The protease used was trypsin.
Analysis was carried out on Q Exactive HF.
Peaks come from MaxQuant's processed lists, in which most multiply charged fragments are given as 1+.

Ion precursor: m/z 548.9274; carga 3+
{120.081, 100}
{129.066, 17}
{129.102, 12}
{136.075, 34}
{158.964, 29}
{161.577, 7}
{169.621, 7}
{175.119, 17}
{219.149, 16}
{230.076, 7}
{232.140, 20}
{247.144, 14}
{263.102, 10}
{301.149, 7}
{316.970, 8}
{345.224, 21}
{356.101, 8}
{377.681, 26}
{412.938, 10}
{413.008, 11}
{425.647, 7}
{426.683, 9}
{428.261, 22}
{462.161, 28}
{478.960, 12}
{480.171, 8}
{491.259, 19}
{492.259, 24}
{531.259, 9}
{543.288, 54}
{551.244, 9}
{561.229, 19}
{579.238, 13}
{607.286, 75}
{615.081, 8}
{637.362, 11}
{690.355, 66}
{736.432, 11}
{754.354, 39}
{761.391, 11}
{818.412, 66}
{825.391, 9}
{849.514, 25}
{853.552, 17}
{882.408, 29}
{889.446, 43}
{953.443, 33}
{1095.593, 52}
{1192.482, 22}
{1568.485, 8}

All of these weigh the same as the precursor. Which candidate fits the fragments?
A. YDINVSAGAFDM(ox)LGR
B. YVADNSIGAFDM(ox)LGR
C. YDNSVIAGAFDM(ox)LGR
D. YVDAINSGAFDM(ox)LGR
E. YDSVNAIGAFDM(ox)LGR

Answer: C, YDNSVIAGAFDM(ox)LGR.

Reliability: high
Peak identities: 120.081 = immonium F | 129.066 = internal-AG | 136.075 = immonium Y | 175.119 = y1 | 230.076 = internal-DN | 232.140 = y2 | 263.102 = internal-FD | 301.149 = internal-NSV | 345.224 = y3 | 377.681 = y6(2+) | 428.261 = y4-CH4SO | 462.161 = b4-H2O | 480.171 = b4 | 492.259 = y4 | 543.288 = y5-CH4SO | 551.244 = a5 | 561.229 = b5-H2O | 579.238 = b5 | 607.286 = y5 | 690.355 = y6-CH4SO | 754.354 = y6 | 761.391 = y7-CH4SO | 818.412 = y8-CH4SO | 825.391 = y7 | 882.408 = y8 | 889.446 = y9-CH4SO | 953.443 = y9